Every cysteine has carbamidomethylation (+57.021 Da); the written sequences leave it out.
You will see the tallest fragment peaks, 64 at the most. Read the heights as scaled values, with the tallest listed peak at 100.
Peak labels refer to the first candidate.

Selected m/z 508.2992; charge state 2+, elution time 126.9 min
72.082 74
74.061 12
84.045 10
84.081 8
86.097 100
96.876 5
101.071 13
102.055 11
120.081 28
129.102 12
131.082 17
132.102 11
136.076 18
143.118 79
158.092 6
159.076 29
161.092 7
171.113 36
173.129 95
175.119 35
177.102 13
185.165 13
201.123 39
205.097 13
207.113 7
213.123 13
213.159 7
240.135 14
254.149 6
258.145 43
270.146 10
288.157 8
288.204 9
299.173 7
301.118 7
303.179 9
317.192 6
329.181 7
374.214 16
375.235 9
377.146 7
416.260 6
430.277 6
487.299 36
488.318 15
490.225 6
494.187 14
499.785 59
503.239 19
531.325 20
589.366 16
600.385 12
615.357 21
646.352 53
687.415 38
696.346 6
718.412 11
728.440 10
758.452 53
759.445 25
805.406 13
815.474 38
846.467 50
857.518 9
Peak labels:
m/z 175.12: y1
m/z 303.18: y2
m/z 374.21: y3
m/z 487.30: y4
m/z 600.39: y5
m/z 687.42: y6
m/z 758.45: y7
m/z 857.52: y8
m/z 159.08: b2
m/z 258.15: b3
m/z 329.18: b4
m/z 158.09: y1-NH3
m/z 240.14: b3-H2O
m/z 131.08: a2
m/z 499.79: precursor-NH3^2
m/z 72.08: imm. V
m/z 84.05: imm. Q-NH3
m/z 86.10: imm. L/I
m/z 101.07: imm. Q
Likeliest peptide: SAVASLLAQR
Match confidence: 98%
Mods: none
Molecular formula: C43H78N14O14
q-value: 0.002
Neutral mass: 1014.584 Da

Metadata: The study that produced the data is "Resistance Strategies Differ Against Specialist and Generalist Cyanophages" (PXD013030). The sample: organism: Synechococcus; treatment: cyanophage infection. The digest was prepared with trypsin. Acquisition: HCD on Q Exactive.